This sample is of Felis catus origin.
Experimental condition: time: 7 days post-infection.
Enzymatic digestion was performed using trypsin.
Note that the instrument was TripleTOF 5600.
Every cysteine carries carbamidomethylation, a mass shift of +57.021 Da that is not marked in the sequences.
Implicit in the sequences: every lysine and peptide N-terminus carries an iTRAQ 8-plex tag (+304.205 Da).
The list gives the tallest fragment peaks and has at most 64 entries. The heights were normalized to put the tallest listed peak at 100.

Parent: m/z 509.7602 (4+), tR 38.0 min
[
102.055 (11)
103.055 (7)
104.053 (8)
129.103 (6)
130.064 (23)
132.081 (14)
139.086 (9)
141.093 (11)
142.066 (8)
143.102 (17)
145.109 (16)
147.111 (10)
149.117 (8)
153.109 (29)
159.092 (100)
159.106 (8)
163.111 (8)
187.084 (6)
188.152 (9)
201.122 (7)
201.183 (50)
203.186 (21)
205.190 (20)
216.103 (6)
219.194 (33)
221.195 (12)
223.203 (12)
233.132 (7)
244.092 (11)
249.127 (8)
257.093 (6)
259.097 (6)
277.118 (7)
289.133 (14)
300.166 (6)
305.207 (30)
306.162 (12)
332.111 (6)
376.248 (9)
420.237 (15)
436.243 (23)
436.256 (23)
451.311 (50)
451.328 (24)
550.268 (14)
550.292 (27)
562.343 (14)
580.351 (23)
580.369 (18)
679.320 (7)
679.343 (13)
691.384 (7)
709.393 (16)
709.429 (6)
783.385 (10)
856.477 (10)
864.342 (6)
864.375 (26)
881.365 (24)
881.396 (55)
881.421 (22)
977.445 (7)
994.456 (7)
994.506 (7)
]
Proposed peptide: MNESDIWFEEK (0.99)
Modified residues: only the fixed ones; Formula: C77[13C]14H138N20[15N]2O28S; Calculated mass: 2035.0182 Da; Precursor mass error: -3.2 ppm; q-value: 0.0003; Neutral mass: 2035.012 Da; Order not fixed by the main ion series: S4-D5, I6-W7
Ions assigned: y1 = 451.311; y2 = 580.369; y3 = 709.393; y4 = 856.477; b1 = 436.256; b2 = 550.292; b3 = 679.343; b5 = 881.396; y2-H2O = 562.343; y3-H2O = 691.384; b5-NH3 = 864.375; b6-NH3 = 977.445; int(ESD) = 332.111; imm. E = 102.055; imm. M = 104.053; imm. W = 159.092